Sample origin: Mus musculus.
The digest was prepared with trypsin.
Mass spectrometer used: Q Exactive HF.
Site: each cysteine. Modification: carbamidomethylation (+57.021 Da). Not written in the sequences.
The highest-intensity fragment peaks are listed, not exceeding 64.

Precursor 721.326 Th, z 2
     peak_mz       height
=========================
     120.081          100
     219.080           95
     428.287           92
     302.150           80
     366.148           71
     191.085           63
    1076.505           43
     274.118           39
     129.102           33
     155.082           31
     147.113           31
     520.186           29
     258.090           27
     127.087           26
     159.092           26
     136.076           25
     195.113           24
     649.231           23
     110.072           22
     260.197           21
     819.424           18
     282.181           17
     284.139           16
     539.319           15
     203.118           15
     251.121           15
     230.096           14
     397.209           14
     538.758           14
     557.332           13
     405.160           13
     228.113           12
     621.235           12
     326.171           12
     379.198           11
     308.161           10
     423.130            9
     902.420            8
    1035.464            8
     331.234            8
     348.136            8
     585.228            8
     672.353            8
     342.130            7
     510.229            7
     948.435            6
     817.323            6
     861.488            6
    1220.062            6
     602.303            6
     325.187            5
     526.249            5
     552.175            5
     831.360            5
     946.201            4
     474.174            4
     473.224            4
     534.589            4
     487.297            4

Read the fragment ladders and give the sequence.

At charge 2+, a precursor m/z of 721.326 gives a neutral mass of 1440.637 Da.

y series | from C-terminus | start H2O + H+ (19.018):
y1 147.113: +128.095 = K
y2 260.197: +113.084 = L/I
y3 331.234: +71.037 = A
y4 428.287: +97.053 = P
y5 557.332: +129.045 = E
y6 672.353: +115.021 = D
y7 819.424: +147.071 = F
y9 1076.505: +257.081 = a gap that could be C(+57.02) + P
From the last y ion to the intact peptide (MH+): 365.14 = a stretch of undetermined residues

The b series is read from the N-terminus and starts from a proton (1.007):
b2 219.080: +218.073 = a gap that could be A + M(+15.99), or M + S
b3 366.148: +147.068 = F

These steps get as far as [gap 218.073]F[gap 257.081]FDEPALK, leaving the gaps open. L stands for leucine or isoleucine, which have the same mass.

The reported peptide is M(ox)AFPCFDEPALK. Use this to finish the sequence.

218.073: M(ox)A, 218.073 by calculation
257.081: PC(cam), 257.083 by calculation
Its calculated mass is 1440.642 Da, and the precursor gives 1440.637.

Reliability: almost certain
Peak assignments: 120.081 is F immonium | 129.102 is y1-H2O | 147.113 is y1 | 155.082 is b2-CH4SO | 191.085 is a2 | 219.080 is b2 | 230.096 is int PC-CO | 258.090 is int PC | 260.197 is y2 | 282.181 is int PAL | 302.150 is b3-CH4SO | 331.234 is y3 | 342.130 is int DEP | 348.136 is b3-H2O | 366.148 is b3 | 405.160 is int FPC | 423.130 is int CFD | 428.287 is y4 | 520.186 is int PCFD | 538.758 is y9++ | 539.319 is y5-H2O | 552.175 is int CFDE | 557.332 is y5 | 649.231 is int PCFDE | 672.353 is y6 | 819.424 is y7 | 1076.505 is y9